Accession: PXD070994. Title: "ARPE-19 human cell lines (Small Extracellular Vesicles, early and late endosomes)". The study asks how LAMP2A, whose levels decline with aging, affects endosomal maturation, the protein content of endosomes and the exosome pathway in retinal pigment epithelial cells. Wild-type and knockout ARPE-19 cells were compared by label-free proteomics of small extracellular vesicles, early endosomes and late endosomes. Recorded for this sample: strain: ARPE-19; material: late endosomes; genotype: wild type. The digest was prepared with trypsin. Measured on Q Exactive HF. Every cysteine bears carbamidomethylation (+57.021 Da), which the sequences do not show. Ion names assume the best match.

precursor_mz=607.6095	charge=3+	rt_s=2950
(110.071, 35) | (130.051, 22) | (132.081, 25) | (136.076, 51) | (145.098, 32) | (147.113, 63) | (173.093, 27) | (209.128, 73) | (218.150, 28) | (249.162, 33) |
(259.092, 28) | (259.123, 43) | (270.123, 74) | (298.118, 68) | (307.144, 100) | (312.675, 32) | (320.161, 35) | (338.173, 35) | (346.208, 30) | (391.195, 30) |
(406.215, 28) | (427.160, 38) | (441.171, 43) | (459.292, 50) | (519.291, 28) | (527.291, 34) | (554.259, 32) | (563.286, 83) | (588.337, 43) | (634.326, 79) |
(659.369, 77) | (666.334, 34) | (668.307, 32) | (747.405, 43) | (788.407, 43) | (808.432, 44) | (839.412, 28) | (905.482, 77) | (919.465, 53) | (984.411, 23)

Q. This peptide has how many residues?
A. Peptide length = 16 residues.

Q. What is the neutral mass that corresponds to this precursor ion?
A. (m/z − 1.00728) × 3 = 1819.807 Da.

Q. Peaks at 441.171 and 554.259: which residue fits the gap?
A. The spacing of 113.088 matches leucine or isoleucine (L/I), whose residue mass is 113.084.

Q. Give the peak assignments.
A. 147.113 = y1 +K, 307.144 = y2 +C, 406.215 = y3 +V, 519.291 = y4 +L, 666.334 = y5 +M(+15.99), 441.171 = b4, 554.259 = b5 +I, 668.307 = b6 +N, 110.071 = imm H

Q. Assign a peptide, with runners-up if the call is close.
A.
* SSEHINEGETAM(+15.99)LVCK 99%